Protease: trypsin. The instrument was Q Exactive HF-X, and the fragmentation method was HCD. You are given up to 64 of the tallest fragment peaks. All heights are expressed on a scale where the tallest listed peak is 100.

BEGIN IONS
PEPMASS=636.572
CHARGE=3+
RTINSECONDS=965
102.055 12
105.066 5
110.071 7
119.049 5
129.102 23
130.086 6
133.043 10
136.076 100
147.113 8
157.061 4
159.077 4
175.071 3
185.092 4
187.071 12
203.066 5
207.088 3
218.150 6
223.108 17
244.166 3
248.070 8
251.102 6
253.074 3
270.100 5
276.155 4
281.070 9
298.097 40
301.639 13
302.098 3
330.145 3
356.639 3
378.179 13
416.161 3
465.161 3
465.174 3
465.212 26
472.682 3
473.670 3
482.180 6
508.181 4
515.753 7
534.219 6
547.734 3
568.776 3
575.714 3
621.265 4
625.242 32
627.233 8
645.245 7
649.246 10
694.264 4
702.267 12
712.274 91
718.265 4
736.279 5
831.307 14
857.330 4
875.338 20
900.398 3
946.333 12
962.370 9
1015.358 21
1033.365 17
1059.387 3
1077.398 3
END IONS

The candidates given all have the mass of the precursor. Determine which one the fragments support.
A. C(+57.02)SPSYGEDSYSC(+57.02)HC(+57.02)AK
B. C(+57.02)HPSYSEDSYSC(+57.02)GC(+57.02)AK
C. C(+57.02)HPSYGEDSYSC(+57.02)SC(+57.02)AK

C; C(+57.02)HPSYGEDSYSC(+57.02)SC(+57.02)AK. b and y ions that find a matching peak: 4 for A, 6 for B and 19 for C.

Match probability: 0.99
Ions assigned: 102.055 imm. E, 110.071 imm. H, 129.102 y_1-H2O, 130.086 y_1-NH3, 133.043 a_1, 136.076 imm. Y, 147.113 y_1, 159.077 int(GE-CO), 175.071 int(DS-CO), 185.092 int(PS), 187.071 int(GE), 203.066 int(DS), 218.150 y_2, 223.108 int(SY-CO), 248.070 int(SC(+57.02)), 251.102 int(SY), 270.100 a_2, 298.097 b_2, 302.098 int(GED), 356.639 y_6^2, 378.179 y_3, 416.161 b_7^2, 465.161 int(YGED), 465.212 y_4, 472.682 y_8-H2O^2, 473.670 b_8^2, 482.180 b_4, 508.181 b_9-H2O^2, 534.219 int(PSYGE), 625.242 y_5, 627.233 b_5-H2O, 645.245 b_5, 649.246 int(PSYGED), 694.264 y_6-H2O, 702.267 b_6, 712.274 y_6, 831.307 b_7, 857.330 y_7-H2O, 875.338 y_7, 946.333 b_8, 962.370 y_8, 1015.358 b_9-H2O, 1033.365 b_9, 1059.387 y_9-H2O, 1077.398 y_9